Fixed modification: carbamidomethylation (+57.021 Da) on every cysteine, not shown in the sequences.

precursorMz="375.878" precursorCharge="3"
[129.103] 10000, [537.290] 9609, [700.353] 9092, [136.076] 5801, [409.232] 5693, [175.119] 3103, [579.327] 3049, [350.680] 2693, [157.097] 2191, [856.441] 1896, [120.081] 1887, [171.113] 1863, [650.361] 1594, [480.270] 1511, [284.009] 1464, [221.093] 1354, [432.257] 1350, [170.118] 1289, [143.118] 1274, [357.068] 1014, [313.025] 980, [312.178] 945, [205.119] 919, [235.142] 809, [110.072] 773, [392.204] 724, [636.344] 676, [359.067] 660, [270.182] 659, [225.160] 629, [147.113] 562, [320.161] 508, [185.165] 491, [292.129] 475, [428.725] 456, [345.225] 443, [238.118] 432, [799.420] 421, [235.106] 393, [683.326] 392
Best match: GVIGVYGAPHR (0.99)
Chemical formula: C51H80N16O13
Intensity explained: 78%
Cleavages seen: 9 of 10
Neutral mass: 1124.612 Da
Order taken from the database: G1-V2
Marked peaks: a2 129.10; y5 537.29; y6 700.35; imm. Y 136.08; y3 409.23; y1 175.12; y6^2 350.68; b2 157.10; y8 856.44; internal-IG 171.11; y4 480.27; internal-YG 221.09; internal-IG-CO 143.12; y2 312.18; y3^2 205.12; imm. H 110.07; y3-NH3 392.20; b3 270.18; internal-GVY 320.16; internal-YGA 292.13; y8^2 428.73; y7 799.42; y6-NH3 683.33

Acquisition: The sample was taken from Homo sapiens. Fragmentation used: HCD.